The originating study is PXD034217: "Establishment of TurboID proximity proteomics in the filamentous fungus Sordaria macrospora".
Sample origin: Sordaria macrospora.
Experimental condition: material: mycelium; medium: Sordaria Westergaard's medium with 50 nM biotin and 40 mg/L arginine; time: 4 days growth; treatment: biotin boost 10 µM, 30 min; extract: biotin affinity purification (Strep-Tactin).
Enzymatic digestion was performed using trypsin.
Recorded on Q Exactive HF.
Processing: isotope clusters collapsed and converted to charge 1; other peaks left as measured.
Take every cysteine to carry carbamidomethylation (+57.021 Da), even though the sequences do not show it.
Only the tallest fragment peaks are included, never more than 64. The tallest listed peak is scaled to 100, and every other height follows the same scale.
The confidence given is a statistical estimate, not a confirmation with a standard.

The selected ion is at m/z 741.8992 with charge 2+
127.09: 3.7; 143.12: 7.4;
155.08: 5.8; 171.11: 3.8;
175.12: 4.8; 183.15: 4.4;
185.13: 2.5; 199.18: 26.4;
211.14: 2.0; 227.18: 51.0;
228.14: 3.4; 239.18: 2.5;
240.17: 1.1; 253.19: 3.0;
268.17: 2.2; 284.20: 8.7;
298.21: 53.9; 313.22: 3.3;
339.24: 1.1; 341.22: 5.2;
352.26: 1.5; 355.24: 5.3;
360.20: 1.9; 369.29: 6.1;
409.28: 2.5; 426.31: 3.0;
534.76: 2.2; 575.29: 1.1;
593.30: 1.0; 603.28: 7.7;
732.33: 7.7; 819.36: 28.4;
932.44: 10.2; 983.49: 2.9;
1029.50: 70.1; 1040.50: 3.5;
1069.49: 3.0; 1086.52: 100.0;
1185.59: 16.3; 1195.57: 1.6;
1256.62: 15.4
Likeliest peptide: LLAVGPLSENT[Formyl]GQR (85%)
PTMs: formylation on T11 | Elemental formula: C63H107N19O22 | Calculated mass: 1481.7838 Da | Error: +0.0 ppm | Bonds covered: 10 of 13 | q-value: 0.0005 | Protein match: Pyruvate carboxylase (SMACR_05967, A0A8S8ZUM7) | Location: 1031-1044 | Taxon: Sordaria macrospora
Ions assigned:
| m/z | ion |
|---|---|
| 175.12 | y1 |
| 360.20 | y3 |
| 603.28 | y5 |
| 732.33 | y6 |
| 819.36 | y7 |
| 932.44 | y8 |
| 1029.50 | y9 |
| 1086.52 | y10 |
| 1185.59 | y11 |
| 593.30 | y11 2+ |
| 1256.62 | y12 |
| 227.18 | b2 |
| 298.21 | b3 |
| 1069.49 | y10-NH3 |
| 534.76 | y10-H2O 2+ |
| 199.18 | a2 |
| 127.09 | internal-GP-CO |
| 143.12 | internal-AV-CO |
| 155.08 | internal-GP |
| 171.11 | internal-AV |
| 183.15 | internal-PL-CO |
| 185.13 | internal-LA |
| 211.14 | internal-PL |
| 228.14 | internal-AVG |
| 268.17 | internal-GPL |
| 284.20 | internal-LAV |
| 341.22 | internal-LAVG |